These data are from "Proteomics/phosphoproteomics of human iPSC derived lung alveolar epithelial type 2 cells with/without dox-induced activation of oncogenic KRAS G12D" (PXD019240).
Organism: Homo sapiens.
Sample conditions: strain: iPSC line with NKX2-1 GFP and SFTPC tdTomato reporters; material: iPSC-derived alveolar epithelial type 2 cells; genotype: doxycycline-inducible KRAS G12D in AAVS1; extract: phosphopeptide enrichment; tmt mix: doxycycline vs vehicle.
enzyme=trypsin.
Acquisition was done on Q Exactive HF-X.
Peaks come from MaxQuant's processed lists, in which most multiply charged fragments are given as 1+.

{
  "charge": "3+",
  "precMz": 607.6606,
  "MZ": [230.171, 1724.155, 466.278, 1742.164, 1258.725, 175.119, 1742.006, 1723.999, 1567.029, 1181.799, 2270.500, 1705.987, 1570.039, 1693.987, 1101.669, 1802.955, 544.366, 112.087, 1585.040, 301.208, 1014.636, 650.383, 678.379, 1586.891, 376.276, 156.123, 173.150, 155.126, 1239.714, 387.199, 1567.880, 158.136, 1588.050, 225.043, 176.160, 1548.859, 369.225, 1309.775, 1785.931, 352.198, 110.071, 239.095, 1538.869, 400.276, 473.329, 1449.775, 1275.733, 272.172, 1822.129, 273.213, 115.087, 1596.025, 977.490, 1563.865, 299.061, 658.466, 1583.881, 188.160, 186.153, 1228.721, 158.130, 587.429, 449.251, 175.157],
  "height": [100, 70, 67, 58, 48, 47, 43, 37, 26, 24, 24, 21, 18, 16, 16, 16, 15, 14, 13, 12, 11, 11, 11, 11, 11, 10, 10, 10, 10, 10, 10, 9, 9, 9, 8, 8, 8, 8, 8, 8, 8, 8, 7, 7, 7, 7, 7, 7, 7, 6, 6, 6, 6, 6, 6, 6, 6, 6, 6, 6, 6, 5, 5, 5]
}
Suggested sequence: [TMT6plex]-AVQEK[TMT6plex]SSS[Phospho]PPPR (moderate); alternatively [TMT6plex]-AVQEK[TMT6plex]SS[Phospho]SPPPR (very weak)
The peaks do not settle the modification site.
Protein match: Thyroid hormone receptor-associated protein 3 (THRAP3, Q9Y2W1); Residues: 528-539; Neutral mass: 1819.960 Da
Labelled peaks, taking the likeliest candidate: [(175.12, "y1"), (272.17, "y2"), (369.23, "y3"), (466.28, "y4"), (301.21, "b1"), (400.28, "b2"), (1014.64, "b5"), (1101.67, "b6"), (352.20, "y3-NH3"), (449.25, "y4-NH3"), (273.21, "a1"), (112.09, "imm(R-NH3)"), (230.17, "cleaved tag")]